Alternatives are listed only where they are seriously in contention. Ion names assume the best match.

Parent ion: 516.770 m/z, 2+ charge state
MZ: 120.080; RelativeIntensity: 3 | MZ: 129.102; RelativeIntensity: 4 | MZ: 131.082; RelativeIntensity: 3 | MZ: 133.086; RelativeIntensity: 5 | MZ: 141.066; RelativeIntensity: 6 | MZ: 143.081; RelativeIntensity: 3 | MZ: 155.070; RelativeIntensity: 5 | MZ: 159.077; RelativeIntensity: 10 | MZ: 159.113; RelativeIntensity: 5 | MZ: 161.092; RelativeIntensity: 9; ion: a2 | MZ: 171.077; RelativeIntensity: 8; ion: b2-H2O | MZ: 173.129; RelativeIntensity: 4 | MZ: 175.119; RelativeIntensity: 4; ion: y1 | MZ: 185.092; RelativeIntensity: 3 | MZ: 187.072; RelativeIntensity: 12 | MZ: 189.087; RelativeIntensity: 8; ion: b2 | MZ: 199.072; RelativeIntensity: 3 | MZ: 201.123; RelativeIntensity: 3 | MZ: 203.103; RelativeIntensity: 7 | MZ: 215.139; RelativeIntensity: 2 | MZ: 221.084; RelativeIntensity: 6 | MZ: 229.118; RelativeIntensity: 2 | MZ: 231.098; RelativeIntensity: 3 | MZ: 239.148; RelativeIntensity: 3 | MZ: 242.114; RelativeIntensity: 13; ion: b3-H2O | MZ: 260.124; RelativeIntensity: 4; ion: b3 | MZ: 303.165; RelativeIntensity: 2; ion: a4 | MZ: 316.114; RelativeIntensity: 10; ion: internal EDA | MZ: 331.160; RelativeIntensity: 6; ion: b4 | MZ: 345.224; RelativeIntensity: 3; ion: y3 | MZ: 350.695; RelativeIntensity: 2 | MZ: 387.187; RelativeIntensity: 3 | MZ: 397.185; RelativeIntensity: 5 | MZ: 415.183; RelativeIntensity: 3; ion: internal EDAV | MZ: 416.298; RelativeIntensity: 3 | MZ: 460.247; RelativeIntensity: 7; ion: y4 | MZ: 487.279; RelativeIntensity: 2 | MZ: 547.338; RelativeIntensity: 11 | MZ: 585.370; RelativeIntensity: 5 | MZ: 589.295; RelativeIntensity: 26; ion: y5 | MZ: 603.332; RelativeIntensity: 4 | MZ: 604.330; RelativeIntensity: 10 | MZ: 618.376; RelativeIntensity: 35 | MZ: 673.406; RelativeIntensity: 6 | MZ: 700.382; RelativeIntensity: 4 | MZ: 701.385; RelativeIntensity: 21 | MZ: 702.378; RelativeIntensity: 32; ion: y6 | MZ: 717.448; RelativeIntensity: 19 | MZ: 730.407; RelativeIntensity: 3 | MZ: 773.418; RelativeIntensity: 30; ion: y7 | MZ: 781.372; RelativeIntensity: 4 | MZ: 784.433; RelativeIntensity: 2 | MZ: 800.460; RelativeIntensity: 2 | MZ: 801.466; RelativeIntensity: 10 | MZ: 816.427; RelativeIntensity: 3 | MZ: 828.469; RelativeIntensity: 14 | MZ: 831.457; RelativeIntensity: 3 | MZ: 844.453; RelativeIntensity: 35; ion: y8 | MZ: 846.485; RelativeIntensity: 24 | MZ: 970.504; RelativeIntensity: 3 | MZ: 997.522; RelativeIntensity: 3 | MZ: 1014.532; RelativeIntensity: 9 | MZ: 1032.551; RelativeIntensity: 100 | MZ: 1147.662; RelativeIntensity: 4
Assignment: TSAAIEDAVR (confidence 0.99)
PTMs: none | Molecular formula: C42H73N13O17 | Matched intensity: 33% | Protein: Huntingtin-interacting protein 1-related protein (HIP1R, O75146) | Location: 790-799 | Taxon: Homo sapiens | Precursor neutral mass: 1031.525 Da

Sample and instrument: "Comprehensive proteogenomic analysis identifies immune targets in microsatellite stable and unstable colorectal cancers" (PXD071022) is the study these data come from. The sample material stems from Homo sapiens. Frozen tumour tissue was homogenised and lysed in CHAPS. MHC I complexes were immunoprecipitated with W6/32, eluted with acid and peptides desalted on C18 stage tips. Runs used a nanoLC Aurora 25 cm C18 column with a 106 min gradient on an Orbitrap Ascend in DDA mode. The sample: material: primary tumor tissue (colon); clinical group: colorectal adenocarcinoma; extract: HLA class I peptides (W6/32 immunoprecipitation). Was there a digestion step? No, the peptides were measured without protease treatment. MS instrument: Orbitrap Ascend.